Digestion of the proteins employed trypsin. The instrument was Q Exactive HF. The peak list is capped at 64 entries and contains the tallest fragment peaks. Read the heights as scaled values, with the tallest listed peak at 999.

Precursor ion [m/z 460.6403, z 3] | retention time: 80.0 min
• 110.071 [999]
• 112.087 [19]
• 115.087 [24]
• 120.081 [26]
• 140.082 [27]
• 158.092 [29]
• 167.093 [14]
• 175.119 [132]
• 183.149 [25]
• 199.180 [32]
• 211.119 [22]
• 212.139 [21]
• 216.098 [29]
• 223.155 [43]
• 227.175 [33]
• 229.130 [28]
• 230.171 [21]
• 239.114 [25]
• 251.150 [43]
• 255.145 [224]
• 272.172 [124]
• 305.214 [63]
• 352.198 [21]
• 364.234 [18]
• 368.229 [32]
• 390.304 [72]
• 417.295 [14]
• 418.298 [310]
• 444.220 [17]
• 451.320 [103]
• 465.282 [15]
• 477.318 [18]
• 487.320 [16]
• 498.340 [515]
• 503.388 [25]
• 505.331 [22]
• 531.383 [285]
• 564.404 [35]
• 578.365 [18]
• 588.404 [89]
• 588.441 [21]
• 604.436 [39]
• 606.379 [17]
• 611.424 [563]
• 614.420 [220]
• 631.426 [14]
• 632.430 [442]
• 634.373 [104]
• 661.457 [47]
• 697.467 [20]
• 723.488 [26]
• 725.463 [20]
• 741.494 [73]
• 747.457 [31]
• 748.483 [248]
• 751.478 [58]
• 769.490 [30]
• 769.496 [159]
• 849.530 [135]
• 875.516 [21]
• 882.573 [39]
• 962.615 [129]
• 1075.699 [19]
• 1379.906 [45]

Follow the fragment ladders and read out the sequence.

The precursor has m/z 460.6403 and charge 3+, which gives a neutral mass of 1378.899 Da.

In the y series, reading runs from the C-terminus and begins at water plus a proton (19.018):
y1 175.119: +156.101 = R
y2 272.172: +97.053 = P
y4 498.340: +226.168 = perhaps L/I + L/I
y5 611.424: +113.084 = L/I
y6 748.483: +137.059 = H
y7 849.530: +101.047 = T
y8 962.615: +113.085 = L/I
From the end of the y ladder to the whole peptide (MH+): 417.29 = L/I with the terminal +304.21

b ladder (N-terminus first), start = proton (1.007):
b1 418.298: +417.291 = L/I with the terminal +304.21
b2 531.383: +113.085 = L/I
b3 632.430: +101.047 = T
b4 769.490: +137.060 = H
b5 882.573: +113.083 = L/I

Sequence with mass gaps: [TMTpro]-LLTHL{226.168}PR. Leu and Ile weigh the same, so both are written L.

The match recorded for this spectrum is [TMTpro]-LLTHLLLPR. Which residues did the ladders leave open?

LL weighs 226.168, for the gap of 226.168.
Total: 1378.898 Da calculated, 1378.899 Da from the precursor.

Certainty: confident, 99%
Annotation: 110.071 -> imm H | 611.424 -> y5 | 498.340 -> y4 | 632.430 -> b3 | 418.298 -> b1 | 531.383 -> b2 | 748.483 -> y6 | 255.145 -> y2-NH3 | 614.420 -> b3-H2O | 849.530 -> y7 | 175.119 -> y1 | 962.615 -> y8 | 272.172 -> y2 | 741.494 -> a4 | 390.304 -> a1 | 305.214 -> intact tag | 751.478 -> b4-H2O | 1379.906 -> parent | 223.155 -> internal HL-CO | 251.150 -> internal HL | 604.436 -> a3 | 882.573 -> b5 | 227.175 -> internal LL | 199.180 -> internal LL-CO | 368.229 -> y3-NH3 | 769.490 -> b4 | 158.092 -> y1-NH3 | 239.114 -> internal TH | 503.388 -> a2 | 211.119 -> internal TH-CO | 352.198 -> internal LTH | 112.087 -> imm R-NH3 | 364.234 -> internal HLL | 477.318 -> internal HLLL | 465.282 -> internal LTHL